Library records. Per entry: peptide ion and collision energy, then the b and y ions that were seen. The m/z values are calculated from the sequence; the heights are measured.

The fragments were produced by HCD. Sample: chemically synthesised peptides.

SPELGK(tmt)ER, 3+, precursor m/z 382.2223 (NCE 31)
175.12;0.170 [y1] 185.09;0.090 [b2] 304.16;0.010 [y2] 314.13;0.040 [b3]
331.21;0.010 [y3^2+] 359.72;0.300 [y4^2+] 416.27;0.750 [y5^2+] 480.79;1.000 [y6^2+]
485.77;0.020 [b7^2+] 529.31;0.240 [y7^2+]

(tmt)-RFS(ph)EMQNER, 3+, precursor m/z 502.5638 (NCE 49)
175.12;1.000 [y1] 193.64;0.770 [b1^2+] 267.17;0.090 [b2^2+] 304.16;0.140 [y2]
386.27;0.130 [b1] 415.19;0.040 [b4^2+] 418.20;0.210 [y3] 533.34;0.050 [b2]
546.26;0.290 [y4] 677.30;0.160 [y5] 806.35;0.050 [y6]

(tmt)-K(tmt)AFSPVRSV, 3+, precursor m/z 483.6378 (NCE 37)
118.09;0.060 [y1] 205.12;0.150 [y2] 279.17;0.020 [y5^2+] 294.22;0.180 [b1^2+]
329.74;0.190 [b2^2+] 361.22;0.030 [y3] 403.27;0.280 [b3^2+] 446.79;1.000 [b4^2+]
460.29;0.020 [y4] 495.31;0.040 [b5^2+] 544.85;0.320 [b6^2+] 557.34;0.170 [y5]
587.43;0.020 [b1] 644.37;0.150 [y6] 791.44;0.080 [y7] 805.53;0.010 [b3]
862.48;0.140 [y8] 892.57;0.010 [b4]

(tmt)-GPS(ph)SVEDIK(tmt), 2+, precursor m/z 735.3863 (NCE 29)
287.19;0.330 [b1] 376.28;0.390 [y1] 384.24;0.020 [b2] 489.36;1.000 [y2]
551.24;0.070 [b3] 604.39;0.160 [y3] 733.43;0.170 [y4] 737.34;0.060 [b5]
832.50;0.040 [y5] 866.39;0.030 [b6] 919.53;0.290 [y6] 981.41;0.190 [b7]
1094.50;0.030 [b8]

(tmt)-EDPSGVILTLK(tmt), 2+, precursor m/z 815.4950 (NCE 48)
359.21;0.400 [b1] 376.28;0.290 [y1] 474.24;1.000 [b2] 489.36;0.120 [y2]
571.29;0.020 [b3] 590.41;0.110 [y3] 658.32;0.060 [b4] 703.49;0.050 [y4]
715.35;0.230 [b5] 814.41;0.170 [b6] 816.58;0.020 [y5] 927.50;0.060 [b7]
1040.58;0.020 [b8] 1156.75;0.010 [y9]

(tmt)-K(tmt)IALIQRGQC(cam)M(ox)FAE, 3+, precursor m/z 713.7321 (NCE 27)
148.06;0.839 [y1] 219.10;0.839 [y2] 294.22;0.355 [b1^2+] 350.76;0.452 [b2^2+]
366.17;0.323 [y3] 386.28;1.000 [b3^2+] 442.82;0.903 [b4^2+] 499.36;0.613 [b5^2+]
513.20;0.065 [y4] 563.39;0.323 [b6^2+] 587.43;0.065 [b1] 669.95;0.129 [b8^2+]
673.23;0.065 [y5] 733.98;0.355 [b9^2+] 814.00;0.355 [b10^2+] 887.52;0.387 [b11^2+]
961.05;0.548 [b12^2+] 996.57;0.161 [b13^2+] 1255.56;0.065 [y10] 1368.64;0.065 [y11]

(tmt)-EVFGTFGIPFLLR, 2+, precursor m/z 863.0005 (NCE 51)
175.12;0.410 [y1] 288.20;0.050 [y2] 359.21;1.000 [b1] 401.29;0.030 [y3]
458.28;0.340 [b2] 548.36;0.010 [y4] 605.35;0.180 [b3] 634.36;0.010 [y11^2+]
645.41;0.060 [y5] 662.37;0.210 [b4] 763.42;0.190 [b5] 910.49;0.050 [b6]
967.51;0.110 [b7]

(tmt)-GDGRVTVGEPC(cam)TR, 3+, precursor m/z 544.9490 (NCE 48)
175.12;0.740 [y1] 267.13;0.050 [y4^2+] 276.17;0.210 [y2] 287.19;0.120 [b1]
308.17;0.360 [b4^2+] 357.71;0.020 [b5^2+] 402.22;0.650 [b2] 408.23;0.130 [b6^2+]
436.20;0.090 [y3] 457.77;0.070 [b7^2+] 459.24;0.220 [b3] 486.28;0.360 [b8^2+]
533.25;1.000 [y4] 550.80;0.430 [b9^2+] 599.32;0.180 [b10^2+] 615.34;0.020 [b4]
616.31;0.160 [y11^2+] 662.29;0.040 [y5] 679.34;0.020 [b11^2+] 719.31;0.340 [y6]
818.38;0.120 [y7] 919.43;0.130 [y8] 971.55;0.010 [b8] 1018.50;0.060 [y9]

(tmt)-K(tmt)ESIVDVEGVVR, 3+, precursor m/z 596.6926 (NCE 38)
175.12;0.425 [y1] 274.19;0.034 [y2] 294.22;0.057 [b1^2+] 358.74;0.241 [b2^2+]
373.26;0.011 [y3] 402.26;0.333 [b3^2+] 430.28;0.310 [y4] 458.80;0.230 [b4^2+]
508.33;0.161 [b5^2+] 559.32;0.092 [y5] 565.84;1.000 [b6^2+] 587.43;0.011 [b1]
615.38;0.230 [b7^2+] 658.39;0.391 [y6] 679.90;0.161 [b8^2+] 708.41;0.368 [b9^2+]
716.47;0.011 [b2] 757.95;0.057 [b10^2+] 773.42;0.149 [y7] 803.50;0.023 [b3]
807.48;0.057 [b11^2+] 872.48;0.126 [y8] 916.59;0.023 [b4] 985.57;0.034 [y9]
1072.60;0.069 [y10] 1130.68;0.023 [b6] 1201.64;0.046 [y11]

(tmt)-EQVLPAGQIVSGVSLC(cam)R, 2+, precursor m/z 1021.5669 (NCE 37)
175.12;0.130 [y1] 335.15;0.040 [y2] 359.21;0.440 [b1] 448.23;0.030 [y3]
487.27;0.960 [b2] 535.27;0.070 [y4] 586.34;1.000 [b3] 634.33;0.020 [y5]
691.36;0.070 [y6] 699.42;0.760 [b4] 778.39;0.080 [y7] 796.48;0.020 [b5]
867.51;0.040 [b6] 877.46;0.080 [y8] 924.54;0.030 [b7] 990.54;0.040 [y9]
1052.59;0.080 [b8] 1118.60;0.020 [y10] 1165.68;0.030 [b9] 1175.62;0.070 [y11]
1246.66;0.040 [y12] 1264.75;0.020 [b10] 1343.71;0.560 [y13] 1456.79;0.120 [y14]
1555.86;0.040 [y15] 1683.92;0.020 [y16]

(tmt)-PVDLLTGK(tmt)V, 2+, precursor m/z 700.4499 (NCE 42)
327.22;0.040 [b1] 426.29;0.180 [b2] 475.34;0.100 [y2] 532.37;0.270 [y3]
541.32;1.000 [b3] 633.41;0.320 [y4] 641.91;0.050 [b8^2+] 654.40;0.320 [b4]
746.50;0.170 [y5] 767.49;0.230 [b5] 859.58;0.210 [y6] 868.53;0.090 [b6]
925.56;0.040 [b7] 974.61;0.090 [y7] 1073.68;0.030 [y8]